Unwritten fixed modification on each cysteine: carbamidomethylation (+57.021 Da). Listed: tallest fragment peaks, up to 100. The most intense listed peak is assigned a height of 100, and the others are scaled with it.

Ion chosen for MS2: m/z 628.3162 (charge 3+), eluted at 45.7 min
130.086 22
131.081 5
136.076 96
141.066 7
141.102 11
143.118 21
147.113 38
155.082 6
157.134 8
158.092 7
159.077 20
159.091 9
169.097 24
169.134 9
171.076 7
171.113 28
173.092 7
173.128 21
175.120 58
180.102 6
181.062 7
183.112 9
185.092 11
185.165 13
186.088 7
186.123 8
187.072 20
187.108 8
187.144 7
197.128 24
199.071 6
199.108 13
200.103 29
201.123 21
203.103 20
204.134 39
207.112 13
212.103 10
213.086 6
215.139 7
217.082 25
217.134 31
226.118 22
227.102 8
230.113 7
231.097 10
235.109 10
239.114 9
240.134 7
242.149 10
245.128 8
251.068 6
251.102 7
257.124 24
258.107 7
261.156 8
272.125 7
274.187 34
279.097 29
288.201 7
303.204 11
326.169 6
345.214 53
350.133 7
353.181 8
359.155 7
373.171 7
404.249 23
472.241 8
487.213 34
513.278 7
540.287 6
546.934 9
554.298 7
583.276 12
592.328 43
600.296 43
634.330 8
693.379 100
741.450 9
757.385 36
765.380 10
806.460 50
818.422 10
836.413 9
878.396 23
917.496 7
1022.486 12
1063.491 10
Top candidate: TEQQIYDAQITSTTVGK [99%]
Molecular formula: C80H131N21O31
Explained intensity: 40%
Bonds covered: 12 of 16
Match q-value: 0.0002
Protein: PrkA AAA domain-containing protein (MXAN_4046, Q1D548)
Neutral mass: 1881.927 Da
Peak annotations: {"147.11": "y1", "204.13": "y2", "303.20": "y3", "404.25": "y4", "592.33": "y6", "693.38": "y7", "806.46": "y8", "231.10": "b2", "359.16": "b3", "487.21": "b4", "600.30": "b5", "878.40": "b7", "130.09": "y1-NH3", "186.12": "y2-H2O", "187.11": "y2-NH3", "917.50": "y9-NH3", "213.09": "b2-H2O", "583.28": "b5-NH3", "203.10": "a2", "350.13": "internal-YDA", "136.08": "imm(Y)"}

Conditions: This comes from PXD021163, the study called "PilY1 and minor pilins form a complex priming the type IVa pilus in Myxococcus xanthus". The sample was prepared from Myxococcus xanthus DK 1622. Experimental condition: strain: DK1622 derivative. Enzymatic digestion was performed using trypsin. The mass spectrometer was Q Exactive.